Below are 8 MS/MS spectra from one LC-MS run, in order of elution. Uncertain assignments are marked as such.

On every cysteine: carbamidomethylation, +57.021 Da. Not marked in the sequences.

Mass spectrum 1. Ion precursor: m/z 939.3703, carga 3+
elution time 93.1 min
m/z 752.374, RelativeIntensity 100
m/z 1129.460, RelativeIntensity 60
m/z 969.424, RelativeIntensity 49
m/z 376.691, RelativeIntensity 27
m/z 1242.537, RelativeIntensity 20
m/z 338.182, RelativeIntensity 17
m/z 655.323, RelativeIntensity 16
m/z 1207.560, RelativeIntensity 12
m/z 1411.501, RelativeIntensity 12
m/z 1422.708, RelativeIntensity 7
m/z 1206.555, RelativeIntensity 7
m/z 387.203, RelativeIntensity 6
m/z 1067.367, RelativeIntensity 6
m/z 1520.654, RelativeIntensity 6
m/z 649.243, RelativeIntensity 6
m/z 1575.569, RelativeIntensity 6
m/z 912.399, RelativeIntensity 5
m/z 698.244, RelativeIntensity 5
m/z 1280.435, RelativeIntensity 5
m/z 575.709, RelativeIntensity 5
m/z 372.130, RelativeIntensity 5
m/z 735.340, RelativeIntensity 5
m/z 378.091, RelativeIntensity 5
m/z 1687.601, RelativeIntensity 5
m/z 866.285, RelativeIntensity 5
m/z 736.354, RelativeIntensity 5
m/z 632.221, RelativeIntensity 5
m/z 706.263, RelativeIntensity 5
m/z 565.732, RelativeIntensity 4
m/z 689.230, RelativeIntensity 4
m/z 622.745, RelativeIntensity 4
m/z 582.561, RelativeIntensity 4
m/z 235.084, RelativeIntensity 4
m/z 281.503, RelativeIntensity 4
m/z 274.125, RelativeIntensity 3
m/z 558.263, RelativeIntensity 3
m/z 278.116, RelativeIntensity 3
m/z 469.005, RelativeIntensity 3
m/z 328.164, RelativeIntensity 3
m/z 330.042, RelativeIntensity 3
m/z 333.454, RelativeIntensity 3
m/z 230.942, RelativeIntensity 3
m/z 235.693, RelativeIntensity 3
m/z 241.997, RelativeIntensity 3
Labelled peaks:
y2 +YR 338.182
y4 +GY 558.263
y5 +P 655.323
y5^2+ 328.164
y6 +P 752.374
y6^2+ 376.691
y7 +C 912.399
y8 +G 969.424
y9 +C 1129.460
y10 +L 1242.537
b3 +NPC 372.130
b5 +NY 649.243
b6 +G 706.263
b7 +C 866.285
b9 +SN 1067.367
b13 1411.501
y6-NH3 735.340
b5-NH3 632.221
b6-NH3 689.230
b11-NH3 1280.435
int NY 278.116
int CGC 378.091
Sequence: NPCNYGCSNTEGGYLCGCPPGYYR, probability 0.99

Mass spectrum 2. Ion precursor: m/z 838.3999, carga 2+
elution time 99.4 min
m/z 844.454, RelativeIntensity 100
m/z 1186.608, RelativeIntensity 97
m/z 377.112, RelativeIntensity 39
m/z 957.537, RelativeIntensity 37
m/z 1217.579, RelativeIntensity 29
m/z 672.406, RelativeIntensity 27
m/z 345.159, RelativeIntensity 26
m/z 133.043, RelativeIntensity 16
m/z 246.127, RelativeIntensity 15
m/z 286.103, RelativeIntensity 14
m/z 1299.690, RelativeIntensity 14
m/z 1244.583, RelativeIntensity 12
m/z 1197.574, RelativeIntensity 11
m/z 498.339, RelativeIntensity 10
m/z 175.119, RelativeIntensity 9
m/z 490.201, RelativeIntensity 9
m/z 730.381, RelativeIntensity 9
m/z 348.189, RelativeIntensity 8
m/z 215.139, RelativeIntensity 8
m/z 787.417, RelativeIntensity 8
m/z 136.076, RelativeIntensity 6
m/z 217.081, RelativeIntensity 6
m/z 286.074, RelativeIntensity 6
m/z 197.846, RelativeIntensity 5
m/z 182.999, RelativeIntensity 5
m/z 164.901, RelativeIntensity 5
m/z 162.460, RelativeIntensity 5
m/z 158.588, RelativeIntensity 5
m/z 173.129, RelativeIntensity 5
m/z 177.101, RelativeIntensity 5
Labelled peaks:
y1 +R 175.119
y4 +PLI 498.339
y6 +SS 672.406
y8 +GD 844.454
y9 +I 957.537
y11 +NN[+0.9840] 1186.608
y12 +L 1299.690
b2 +SE 217.081
b3 +C 377.112
b4 +L 490.201
immonium C(cam) 133.043
Sequence: SECLNN[+0.9840]IGDSSPLIR, probability 0.60 or SECLN[+0.9840]NIGDSSPLIR, probability 0.40
Positional isomers that this scan does not fully resolve.

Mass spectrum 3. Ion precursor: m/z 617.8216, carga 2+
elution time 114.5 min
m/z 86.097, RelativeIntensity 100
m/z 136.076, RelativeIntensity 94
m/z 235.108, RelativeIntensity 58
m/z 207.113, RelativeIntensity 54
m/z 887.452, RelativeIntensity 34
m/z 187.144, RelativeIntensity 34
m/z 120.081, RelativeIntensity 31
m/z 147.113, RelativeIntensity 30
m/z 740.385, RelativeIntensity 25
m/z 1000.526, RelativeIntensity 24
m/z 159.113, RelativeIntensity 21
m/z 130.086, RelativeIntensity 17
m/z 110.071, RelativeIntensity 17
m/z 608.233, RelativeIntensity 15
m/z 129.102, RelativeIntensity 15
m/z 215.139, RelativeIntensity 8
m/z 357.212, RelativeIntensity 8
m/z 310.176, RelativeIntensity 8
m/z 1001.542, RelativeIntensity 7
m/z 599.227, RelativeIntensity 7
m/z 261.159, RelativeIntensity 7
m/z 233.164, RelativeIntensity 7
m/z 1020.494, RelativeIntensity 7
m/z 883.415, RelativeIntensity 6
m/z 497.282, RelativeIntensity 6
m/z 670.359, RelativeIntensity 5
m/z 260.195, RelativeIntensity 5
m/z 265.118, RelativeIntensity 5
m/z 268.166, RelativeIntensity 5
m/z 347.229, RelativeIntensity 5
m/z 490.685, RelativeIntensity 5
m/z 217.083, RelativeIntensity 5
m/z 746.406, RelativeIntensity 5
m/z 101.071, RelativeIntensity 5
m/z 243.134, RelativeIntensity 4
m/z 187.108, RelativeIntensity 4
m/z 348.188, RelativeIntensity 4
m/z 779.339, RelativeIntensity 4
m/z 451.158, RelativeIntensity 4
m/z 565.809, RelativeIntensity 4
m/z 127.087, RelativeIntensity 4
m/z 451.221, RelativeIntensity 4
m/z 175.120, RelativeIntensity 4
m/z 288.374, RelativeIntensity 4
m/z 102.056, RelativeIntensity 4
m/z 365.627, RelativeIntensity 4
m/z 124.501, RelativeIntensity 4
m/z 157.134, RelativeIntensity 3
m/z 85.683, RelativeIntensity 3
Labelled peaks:
y1 +K 147.113
y2 +L 260.195
y3 +S 347.229
y6 +TYE 740.385
y7 +F 887.452
y8 +L 1000.526
b2 +YA 235.108
b3 +L 348.188
y1-H2O 129.102
y1-NH3 130.086
a2 207.113
int ES 217.083
int LF-CO 233.164
int LF 261.159
int TY 265.118
immonium L/I 86.097
immonium E 102.056
immonium F 120.081
immonium Y 136.076
Sequence: YALFTYESLK, probability 0.99

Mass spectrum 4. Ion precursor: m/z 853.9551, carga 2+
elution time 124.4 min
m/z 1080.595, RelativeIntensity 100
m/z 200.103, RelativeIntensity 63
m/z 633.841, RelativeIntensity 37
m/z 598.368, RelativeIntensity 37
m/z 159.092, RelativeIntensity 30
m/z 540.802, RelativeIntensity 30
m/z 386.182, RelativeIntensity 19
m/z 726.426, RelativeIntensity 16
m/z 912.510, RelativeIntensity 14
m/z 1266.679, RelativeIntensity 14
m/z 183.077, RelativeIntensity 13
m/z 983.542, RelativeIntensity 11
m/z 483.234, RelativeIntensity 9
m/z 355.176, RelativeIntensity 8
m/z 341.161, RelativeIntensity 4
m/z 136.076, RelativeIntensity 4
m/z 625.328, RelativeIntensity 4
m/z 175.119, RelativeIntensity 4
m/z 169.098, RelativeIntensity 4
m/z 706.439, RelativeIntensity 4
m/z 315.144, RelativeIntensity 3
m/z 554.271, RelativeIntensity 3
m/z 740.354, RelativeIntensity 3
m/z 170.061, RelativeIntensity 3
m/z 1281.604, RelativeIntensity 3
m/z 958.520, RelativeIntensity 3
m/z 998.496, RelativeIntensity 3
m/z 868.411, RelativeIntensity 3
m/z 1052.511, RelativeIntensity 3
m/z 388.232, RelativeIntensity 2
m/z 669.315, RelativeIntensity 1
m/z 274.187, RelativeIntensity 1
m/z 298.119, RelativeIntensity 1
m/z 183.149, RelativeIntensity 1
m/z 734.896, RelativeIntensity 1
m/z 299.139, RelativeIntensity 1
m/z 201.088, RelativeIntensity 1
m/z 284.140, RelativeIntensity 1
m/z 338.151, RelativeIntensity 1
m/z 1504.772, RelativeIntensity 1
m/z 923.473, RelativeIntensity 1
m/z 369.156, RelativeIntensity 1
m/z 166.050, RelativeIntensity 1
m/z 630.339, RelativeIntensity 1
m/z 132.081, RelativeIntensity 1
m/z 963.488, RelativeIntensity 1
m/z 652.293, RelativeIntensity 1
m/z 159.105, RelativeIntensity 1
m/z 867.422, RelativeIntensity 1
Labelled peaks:
y1 +R 175.119
y2 +V 274.187
y3 +N 388.232
y5 +PL 598.368
y6 +Q 726.426
y7 +W 912.510
y8 +A 983.542
y9 +P 1080.595
y9^2+ 540.802
y10 +W 1266.679
y10^2+ 633.841
y10-NH3^2+ 625.328
b8-H2O 963.488
int PA 169.098
int AQ 200.103
int WP 284.140
int QW 315.144
int WPA 355.176
int AQW 386.182
int AQWP 483.234
immonium W 159.092
Sequence: [+42.0106]-AKAQWPAWQPLNVR, probability 0.90

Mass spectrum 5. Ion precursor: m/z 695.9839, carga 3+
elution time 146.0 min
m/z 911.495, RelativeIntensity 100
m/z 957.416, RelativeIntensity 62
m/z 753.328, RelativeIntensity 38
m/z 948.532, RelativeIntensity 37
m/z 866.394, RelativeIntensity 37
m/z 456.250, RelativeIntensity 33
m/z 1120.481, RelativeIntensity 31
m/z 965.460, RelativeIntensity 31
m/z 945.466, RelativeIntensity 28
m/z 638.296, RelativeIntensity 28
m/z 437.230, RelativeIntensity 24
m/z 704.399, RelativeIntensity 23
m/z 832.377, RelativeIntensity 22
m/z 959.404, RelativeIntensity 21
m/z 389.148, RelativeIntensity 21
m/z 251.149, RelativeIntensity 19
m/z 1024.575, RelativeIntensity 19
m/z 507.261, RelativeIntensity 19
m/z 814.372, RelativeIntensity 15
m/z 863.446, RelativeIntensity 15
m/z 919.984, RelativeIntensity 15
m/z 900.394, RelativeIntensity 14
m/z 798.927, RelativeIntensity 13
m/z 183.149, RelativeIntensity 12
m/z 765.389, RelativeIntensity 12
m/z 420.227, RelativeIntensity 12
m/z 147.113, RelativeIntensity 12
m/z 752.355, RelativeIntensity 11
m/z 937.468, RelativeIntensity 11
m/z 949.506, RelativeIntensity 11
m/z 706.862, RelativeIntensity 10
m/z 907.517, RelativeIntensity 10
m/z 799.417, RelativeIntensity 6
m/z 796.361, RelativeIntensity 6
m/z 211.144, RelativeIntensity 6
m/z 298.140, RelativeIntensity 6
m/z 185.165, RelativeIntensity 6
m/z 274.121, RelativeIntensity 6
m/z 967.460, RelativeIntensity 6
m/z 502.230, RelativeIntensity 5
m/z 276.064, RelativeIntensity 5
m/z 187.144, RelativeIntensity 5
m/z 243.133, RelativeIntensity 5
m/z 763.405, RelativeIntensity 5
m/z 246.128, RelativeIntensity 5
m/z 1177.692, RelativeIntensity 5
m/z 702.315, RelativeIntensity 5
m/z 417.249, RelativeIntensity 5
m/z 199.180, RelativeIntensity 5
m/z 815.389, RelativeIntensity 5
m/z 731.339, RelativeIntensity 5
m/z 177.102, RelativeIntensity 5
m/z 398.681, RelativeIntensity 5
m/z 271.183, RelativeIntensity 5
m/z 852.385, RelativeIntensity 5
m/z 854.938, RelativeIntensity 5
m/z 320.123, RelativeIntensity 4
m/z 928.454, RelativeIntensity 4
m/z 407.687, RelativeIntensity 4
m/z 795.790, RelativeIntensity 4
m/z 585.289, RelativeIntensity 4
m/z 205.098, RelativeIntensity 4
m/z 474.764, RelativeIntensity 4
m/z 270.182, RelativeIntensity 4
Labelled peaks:
y1 +K 147.113
y3 +CI 420.227
y4 +S 507.261
y5 +M 638.296
y6 +D 753.328
y7 +F 900.394
y8 +G 957.416
y9 +Y 1120.481
b2 +IH 251.149
b3 +W 437.230
b5 +WE 752.355
b6 +N 866.394
b7 +V 965.460
a7 937.468
int GFD 320.123
Sequence: IHWWENVYGFDMSCIK with an M+1 precursor, probability 0.90

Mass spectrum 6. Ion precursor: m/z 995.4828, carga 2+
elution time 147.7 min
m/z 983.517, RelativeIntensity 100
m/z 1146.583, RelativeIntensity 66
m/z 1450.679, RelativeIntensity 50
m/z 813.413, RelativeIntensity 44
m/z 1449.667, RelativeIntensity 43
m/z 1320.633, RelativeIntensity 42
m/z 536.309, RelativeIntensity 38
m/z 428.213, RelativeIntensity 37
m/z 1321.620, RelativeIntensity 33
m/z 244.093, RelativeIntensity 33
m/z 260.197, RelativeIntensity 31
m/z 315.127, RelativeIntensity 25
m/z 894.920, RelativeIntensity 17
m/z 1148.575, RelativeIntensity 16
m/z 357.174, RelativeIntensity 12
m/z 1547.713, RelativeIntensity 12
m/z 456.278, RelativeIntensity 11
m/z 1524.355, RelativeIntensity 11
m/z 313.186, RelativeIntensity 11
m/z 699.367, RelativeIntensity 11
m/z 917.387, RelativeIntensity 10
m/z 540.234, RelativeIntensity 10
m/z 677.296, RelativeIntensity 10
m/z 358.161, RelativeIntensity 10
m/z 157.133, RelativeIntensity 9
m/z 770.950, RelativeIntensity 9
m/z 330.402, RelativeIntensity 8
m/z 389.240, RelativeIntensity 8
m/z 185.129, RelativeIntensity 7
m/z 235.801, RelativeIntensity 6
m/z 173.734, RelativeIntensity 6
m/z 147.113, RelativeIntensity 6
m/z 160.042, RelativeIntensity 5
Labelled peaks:
y1 +K 147.113
y2 +I 260.197
y3 +E 389.240
y4 +F 536.309
y5 +Y 699.367
y6 +N 813.413
y8 +GI 983.517
y9 +Y 1146.583
int QD 244.093
int QDL 357.174
int DLE 358.161
int AQDL 428.213
Sequence: [+43.0058]-IAQDLEMYGINYFEIK, probability 0.99

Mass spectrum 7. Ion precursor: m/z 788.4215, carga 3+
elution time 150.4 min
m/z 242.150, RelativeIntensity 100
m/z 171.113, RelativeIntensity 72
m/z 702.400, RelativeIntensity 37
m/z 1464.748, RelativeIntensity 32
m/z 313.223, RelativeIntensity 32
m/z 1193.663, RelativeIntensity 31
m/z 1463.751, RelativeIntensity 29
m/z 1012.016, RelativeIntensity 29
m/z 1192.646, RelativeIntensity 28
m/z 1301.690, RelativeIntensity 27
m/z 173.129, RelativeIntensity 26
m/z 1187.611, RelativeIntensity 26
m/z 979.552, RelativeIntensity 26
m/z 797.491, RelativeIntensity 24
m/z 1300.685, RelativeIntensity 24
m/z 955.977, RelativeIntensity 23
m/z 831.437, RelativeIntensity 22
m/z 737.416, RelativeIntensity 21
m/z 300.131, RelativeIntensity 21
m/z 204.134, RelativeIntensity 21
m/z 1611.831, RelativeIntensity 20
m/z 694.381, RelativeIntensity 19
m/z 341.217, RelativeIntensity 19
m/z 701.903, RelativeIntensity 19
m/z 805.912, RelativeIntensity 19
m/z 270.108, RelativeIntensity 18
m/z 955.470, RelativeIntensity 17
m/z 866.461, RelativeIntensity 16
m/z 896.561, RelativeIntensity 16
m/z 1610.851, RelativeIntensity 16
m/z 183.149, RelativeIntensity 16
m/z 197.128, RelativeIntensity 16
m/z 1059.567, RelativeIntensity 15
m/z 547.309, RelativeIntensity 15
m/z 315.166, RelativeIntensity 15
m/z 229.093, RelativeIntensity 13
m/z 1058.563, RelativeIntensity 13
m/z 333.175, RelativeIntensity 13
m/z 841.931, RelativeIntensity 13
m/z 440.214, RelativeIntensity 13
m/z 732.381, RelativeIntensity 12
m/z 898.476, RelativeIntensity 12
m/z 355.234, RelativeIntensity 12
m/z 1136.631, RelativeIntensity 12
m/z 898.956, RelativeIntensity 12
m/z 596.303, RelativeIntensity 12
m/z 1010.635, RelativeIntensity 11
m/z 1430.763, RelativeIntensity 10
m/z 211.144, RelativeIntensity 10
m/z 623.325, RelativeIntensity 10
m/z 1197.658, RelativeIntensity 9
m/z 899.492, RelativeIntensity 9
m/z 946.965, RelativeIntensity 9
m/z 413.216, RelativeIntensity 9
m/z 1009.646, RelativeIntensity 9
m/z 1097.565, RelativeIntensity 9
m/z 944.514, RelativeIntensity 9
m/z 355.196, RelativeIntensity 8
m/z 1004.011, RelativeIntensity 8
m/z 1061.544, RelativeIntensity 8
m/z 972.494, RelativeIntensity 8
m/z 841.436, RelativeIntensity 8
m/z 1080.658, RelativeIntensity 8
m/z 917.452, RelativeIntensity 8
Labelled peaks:
y2 +GK 204.134
y3 +E 333.175
y5 +TI 547.309
y6 +F 694.381
y7 +H 831.437
y8 +L 944.514
y9 +N 1058.563
y10 +E 1187.611
y11 +L 1300.685
y12 +Y 1463.751
y12^2+ 732.381
y13^2+ +F 805.912
y14^2+ +A 841.436
y16^2+ +NN 955.470
y17^2+ +L 1012.016
y18^2+ +V 1061.544
b2 +VA 171.113
b3 +A 242.150
b4 +V 341.217
y3-H2O 315.166
y16-NH3^2+ 946.965
a4 313.223
int NN 229.093
int NNA 300.131
int AAVL 355.234
int LNNA 413.216
y14^2+ M+1 841.931
y16^2+ M+1 955.977
y9 M+1 1059.567
y11 M+1 1301.690
y12 M+1 1464.748
Sequence: VAAVLNNAFYLENLHFTIEGK, probability 0.99

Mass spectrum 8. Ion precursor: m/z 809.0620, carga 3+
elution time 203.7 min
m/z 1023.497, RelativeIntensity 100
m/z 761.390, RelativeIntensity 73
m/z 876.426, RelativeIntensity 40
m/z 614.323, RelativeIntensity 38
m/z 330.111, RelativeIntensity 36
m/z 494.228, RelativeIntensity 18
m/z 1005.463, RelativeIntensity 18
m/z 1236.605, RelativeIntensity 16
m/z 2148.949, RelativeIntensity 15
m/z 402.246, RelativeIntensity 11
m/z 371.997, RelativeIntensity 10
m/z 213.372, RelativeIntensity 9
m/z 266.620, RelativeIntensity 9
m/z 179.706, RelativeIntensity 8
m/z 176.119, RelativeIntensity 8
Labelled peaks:
y3 +LNR 402.246
y5 +PD 614.323
y6 +F 761.390
y8 +FD 1023.497
y10 +NV 1236.605
b8 876.426
b9 +E 1005.463
b3-H2O 330.111
Sequence: EM[+15.9949]ALNTLSEIANVFDFPDLNR, probability 0.90

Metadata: Taxonomy: Homo sapiens. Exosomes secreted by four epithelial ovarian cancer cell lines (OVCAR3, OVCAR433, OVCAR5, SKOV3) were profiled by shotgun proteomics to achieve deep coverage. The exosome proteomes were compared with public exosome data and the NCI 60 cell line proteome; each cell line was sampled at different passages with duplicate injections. Conditions of this sample: strain: OVCAR3; material: exosomes from cell culture; health: epithelial ovarian cancer; method: Q Exactive LC-MS/MS. Digest: trypsin. Fragment ions were generated by HCD.